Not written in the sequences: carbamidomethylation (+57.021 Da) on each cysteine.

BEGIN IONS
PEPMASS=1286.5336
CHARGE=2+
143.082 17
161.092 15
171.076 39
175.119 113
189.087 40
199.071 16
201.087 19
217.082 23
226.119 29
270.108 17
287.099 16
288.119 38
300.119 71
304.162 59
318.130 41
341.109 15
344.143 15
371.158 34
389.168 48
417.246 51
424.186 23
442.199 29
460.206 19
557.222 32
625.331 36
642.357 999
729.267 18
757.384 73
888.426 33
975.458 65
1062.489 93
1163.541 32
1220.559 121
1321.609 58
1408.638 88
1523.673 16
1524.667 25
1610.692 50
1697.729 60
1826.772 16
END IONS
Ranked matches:
  TSEAANGDESSDSTGTSSMDPQLER (confidence 99%)
Elemental formula: C98H158N30O49S
Monoisotopic mass: 2571.0515 Da
Error: +0.5 ppm
Matched intensity: 97%
Bonds covered: 20 of 24
Protein match: Dynamin (LOC118263130, A0A9R0CVM6)
Protein's organism: Spodoptera frugiperda
Peak annotations:
y1 175.119
y2 304.162
y3 417.246
y5 642.357
y6 757.384
y7 888.426
y8 975.458
y9 1062.489
y10 1163.541
y11 1220.559
y12 1321.609
y13 1408.638
y14 1523.673
y15 1610.692
y16 1697.729
y17 1826.772
b2 189.087
b3 318.130
b4 389.168
b5 460.206
y5-NH3 625.331
b2-H2O 171.076
b3-H2O 300.119
b4-H2O 371.158
b6-NH3 557.222
b8-NH3 729.267
a2 161.092
int AA 143.082
int SE-H2O 199.071
int EA 201.087
int SE 217.082
int PQ 226.119
int SEA-H2O 270.108
int NGD 287.099
int SEA 288.119
y14+i 1524.667

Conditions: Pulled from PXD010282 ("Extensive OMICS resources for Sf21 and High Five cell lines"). The study covers Spodoptera frugiperda and Trichoplusia ni. Sample conditions: strain: Sf21; material: cells; extract: tryptic peptides, high pH reversed-phase prefractionated; method: MaxQuant Andromeda peak list, HCD FTMS. The proteins were cleaved with trypsin. These are deconvoluted peaks, so an ion of higher charge, the precursor included, can appear at its 1+ m/z.